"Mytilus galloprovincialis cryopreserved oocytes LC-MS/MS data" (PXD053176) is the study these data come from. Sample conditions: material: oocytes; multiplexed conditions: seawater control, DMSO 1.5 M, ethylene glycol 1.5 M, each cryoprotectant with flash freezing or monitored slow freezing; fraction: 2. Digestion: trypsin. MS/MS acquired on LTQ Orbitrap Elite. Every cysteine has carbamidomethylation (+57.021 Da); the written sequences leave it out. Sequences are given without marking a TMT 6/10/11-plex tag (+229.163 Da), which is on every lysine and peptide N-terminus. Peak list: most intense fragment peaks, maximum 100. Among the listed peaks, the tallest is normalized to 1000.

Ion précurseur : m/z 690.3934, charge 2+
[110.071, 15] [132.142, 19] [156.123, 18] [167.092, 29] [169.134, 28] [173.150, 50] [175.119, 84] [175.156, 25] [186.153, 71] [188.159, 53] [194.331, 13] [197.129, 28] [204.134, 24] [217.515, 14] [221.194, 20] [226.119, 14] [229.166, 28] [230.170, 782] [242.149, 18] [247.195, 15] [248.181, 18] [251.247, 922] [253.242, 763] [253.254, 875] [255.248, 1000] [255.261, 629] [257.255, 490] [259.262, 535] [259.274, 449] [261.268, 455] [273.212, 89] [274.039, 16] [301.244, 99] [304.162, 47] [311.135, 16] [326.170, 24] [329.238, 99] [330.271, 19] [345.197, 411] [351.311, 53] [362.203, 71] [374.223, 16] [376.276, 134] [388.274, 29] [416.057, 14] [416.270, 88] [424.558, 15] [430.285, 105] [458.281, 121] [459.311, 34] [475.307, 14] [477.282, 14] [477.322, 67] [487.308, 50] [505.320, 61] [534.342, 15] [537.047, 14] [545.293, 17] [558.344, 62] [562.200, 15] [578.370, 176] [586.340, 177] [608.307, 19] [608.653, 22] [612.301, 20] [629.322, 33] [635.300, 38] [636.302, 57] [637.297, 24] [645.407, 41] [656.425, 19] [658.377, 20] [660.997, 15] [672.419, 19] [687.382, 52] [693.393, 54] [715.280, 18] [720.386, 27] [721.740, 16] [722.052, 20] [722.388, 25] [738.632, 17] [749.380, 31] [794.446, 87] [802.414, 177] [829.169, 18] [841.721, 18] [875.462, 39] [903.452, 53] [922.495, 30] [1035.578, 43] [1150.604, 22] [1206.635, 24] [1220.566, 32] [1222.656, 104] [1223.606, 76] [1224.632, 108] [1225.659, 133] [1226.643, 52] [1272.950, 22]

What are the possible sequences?
DLQTDTTK
Estimated confidence: very high
Also possible: n/a

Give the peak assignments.
mz,ion
230.170,cleaved tag
345.197,b1
376.276,y1
430.285,a2
458.281,b2
459.311,y2-H2O
477.322,y2
558.344,a3
578.370,y3
586.340,b3
687.382,b4
693.393,y4
794.446,y5
802.414,b5
875.462,a6
903.452,b6
922.495,y6
1035.578,y7

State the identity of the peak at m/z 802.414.
That's b5 at m/z 802.414, in other words the first 5 residues (DLQTD), charge 1+.

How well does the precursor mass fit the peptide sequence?
Compared with the calculated m/z (690.3928), the error amounts to +0.9 ppm.

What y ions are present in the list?
y1, y2, y3, y4, y5, y6 and y7.